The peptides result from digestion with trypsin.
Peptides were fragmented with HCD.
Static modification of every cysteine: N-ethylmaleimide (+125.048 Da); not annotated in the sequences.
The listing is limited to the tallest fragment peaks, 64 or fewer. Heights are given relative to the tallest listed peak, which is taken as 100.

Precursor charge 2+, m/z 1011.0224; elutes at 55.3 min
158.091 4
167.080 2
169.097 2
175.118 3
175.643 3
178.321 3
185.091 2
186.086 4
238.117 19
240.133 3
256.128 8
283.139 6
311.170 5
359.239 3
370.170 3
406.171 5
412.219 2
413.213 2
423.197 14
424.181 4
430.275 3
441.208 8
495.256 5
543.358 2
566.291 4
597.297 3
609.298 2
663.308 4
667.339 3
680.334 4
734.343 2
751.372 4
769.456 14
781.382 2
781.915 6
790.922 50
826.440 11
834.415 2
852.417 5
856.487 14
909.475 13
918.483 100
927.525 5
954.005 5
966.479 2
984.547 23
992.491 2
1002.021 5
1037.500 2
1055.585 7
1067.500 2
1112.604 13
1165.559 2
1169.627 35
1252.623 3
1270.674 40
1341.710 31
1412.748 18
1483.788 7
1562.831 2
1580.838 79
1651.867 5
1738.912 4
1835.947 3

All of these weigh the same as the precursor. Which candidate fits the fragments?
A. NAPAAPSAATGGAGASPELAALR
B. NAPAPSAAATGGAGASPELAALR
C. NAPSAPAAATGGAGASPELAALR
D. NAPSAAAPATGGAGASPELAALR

Option C: NAPSAPAAATGGAGASPELAALR. Matched ions (b and y): 27 for A, 28 for B, 33 for C and 31 for D.

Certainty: 0.99
Annotation:
918.483  y21 2+
1580.838  y18
790.922  y18 2+
1270.674  y14
1169.627  y13
1341.710  y15
984.547  y10
238.117  int. APS-H2O
1412.748  y16
769.456  y7
423.197  b5-H2O
856.487  y8
909.475  y21-H2O 2+
1112.604  y12
826.440  y19 2+
441.208  b5
256.128  int. APS
1483.788  y17
1055.585  y11
781.915  y18-H2O 2+
283.139  b3
927.525  y9
954.005  y22 2+
311.170  int. APAA
852.417  b10
1002.021  p-H2O 2+
495.256  int. PSAPAA
1651.867  y19
751.372  b9
158.091  a2
663.308  b8-NH3
680.334  b8
1738.912  y20
424.181  b5-NH3
186.086  b2
359.239  y3
175.118  y1
1835.947  y21
240.133  int. APA
430.275  y4
370.170  b4
167.080  int. PS-H2O
185.091  int. PS
734.343  b9-NH3
543.358  y5
413.213  a5
412.219  int. PAAAT
1165.559  b15
1037.500  b13
1562.831  y18-H2O
609.298  b7
834.415  b10-H2O
169.097  int. AP